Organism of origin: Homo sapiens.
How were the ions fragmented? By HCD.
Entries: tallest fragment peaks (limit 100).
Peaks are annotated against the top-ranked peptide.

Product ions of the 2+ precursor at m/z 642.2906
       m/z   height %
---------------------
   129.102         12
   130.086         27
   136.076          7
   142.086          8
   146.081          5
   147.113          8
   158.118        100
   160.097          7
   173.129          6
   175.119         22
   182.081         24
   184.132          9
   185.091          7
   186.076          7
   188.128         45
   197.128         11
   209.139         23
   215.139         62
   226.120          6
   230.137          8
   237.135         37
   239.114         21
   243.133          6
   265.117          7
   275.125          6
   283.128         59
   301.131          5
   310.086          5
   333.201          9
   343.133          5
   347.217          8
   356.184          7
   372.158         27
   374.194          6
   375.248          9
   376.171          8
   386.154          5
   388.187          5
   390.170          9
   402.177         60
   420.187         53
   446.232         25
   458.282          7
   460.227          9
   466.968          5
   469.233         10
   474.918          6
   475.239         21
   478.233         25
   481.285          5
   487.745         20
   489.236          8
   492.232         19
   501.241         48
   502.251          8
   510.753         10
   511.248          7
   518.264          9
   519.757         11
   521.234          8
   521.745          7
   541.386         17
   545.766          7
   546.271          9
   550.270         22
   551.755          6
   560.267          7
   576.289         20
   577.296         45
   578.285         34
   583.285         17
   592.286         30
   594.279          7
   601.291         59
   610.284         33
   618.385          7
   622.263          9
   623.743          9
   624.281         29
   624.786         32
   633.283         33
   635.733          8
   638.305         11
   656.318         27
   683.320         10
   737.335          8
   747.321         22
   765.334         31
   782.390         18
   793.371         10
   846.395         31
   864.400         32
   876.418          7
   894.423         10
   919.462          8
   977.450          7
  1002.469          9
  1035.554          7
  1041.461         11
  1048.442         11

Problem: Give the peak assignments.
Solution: 182.081 -> y1+, 283.128 -> y2+, 420.187 -> y3+, 656.318 -> y5+, 793.371 -> y6+, 894.423 -> y7+, 1041.461 -> y8+, 521.234 -> y8++, 243.133 -> b2+, 390.170 -> b3+, 765.334 -> b6+, 864.400 -> b7+, 501.241 -> b8++, 551.755 -> b9++, 265.117 -> y2-H2O+, 402.177 -> y3-H2O+, 638.305 -> y5-H2O+, 388.187 -> y6-H2O++, 876.418 -> y7-H2O+, 489.236 -> y8-CH4SO++, 372.158 -> b3-H2O+, 747.321 -> b6-H2O+, 846.395 -> b7-H2O+, 492.232 -> b8-H2O++, 215.139 -> a2+, 737.335 -> a6+, 633.283 -> precursor-H2O++, 374.194 -> HHV internal, 376.171 -> THH internal, 475.239 -> THHV internal, 511.248 -> HHVH internal, 136.076 -> Imm-Y

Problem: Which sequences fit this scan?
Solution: {"ELM(+15.99)THHVHTY": "confident, 99%"}

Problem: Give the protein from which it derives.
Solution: ATP-dependent RNA helicase DDX18 (DDX18, Q9NVP1), residues 273 to 282.

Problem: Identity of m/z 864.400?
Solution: m/z 864.400 is b7+: the first 7 residues (ELMTHHV), charge 1+.

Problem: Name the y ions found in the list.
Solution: y1, y2, y3, y5, y6, y7 and y8.